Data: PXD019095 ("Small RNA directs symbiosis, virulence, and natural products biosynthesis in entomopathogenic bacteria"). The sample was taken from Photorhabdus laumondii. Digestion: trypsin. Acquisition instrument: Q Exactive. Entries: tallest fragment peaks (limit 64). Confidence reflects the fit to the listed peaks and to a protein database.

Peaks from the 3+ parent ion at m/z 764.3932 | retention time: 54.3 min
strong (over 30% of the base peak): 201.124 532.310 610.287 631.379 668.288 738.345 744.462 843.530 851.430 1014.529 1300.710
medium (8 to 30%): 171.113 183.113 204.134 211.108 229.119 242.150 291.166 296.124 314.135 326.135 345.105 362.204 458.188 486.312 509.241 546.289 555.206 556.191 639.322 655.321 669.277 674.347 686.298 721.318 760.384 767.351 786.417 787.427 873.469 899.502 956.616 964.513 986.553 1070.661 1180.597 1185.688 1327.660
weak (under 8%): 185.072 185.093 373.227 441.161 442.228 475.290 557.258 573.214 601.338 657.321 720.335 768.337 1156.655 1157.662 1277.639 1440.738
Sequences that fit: {"KMILDQGIDPSELLQTM(+15.99)SAGK": 0.99}
PTMs: oxidation on M17
Molecular formula: C97H167N25O34S2
Monoisotopic mass: 2290.1549 Da
Share of listed intensity explained: 36%
Bonds covered: 14 of 20
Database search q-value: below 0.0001
Protein's organism: Photorhabdus laumondii
Neutral mass: 2290.158 Da
Order not shown by the fragments: K1-I3, Q6-G7, S11-E12, S18-A19, G20-K21
Peak annotations:
ion	m/z
y2+	204.134
int(PSE-H2O)	296.124
int(PSE)	314.135
y4+	362.204
b3+	373.227
b4+	486.312
y5+	509.241
y6-CH4SO+	546.289
b5+	601.338
y6+	610.287
y12++	639.322
b12-H2O++	655.321
y7-CH4SO+	674.347
y7-H2O+	720.335
y7-NH3+	721.318
y7+	738.345
b7+	786.417
y8-CH4SO+	787.427
y8+	851.430
b8+	899.502
y9+	964.513
b9+	1014.529
y11+	1180.597
y12+	1277.639
b12+	1327.660
b13+	1440.738
Likely co-fragmented peptide: EVDDNLVLVGLAGSK, 2+, precursor 764.91. Ions: b2+ 229.119, y3+ 291.166, y5+ 475.290, y6+ 532.310, b5+ 573.214, y7+ 631.379, b6+ 686.298, y8+ 744.462, y9+ 843.530, y10+ 956.616, y11+ 1070.661, y12+ 1185.688, y13+ 1300.710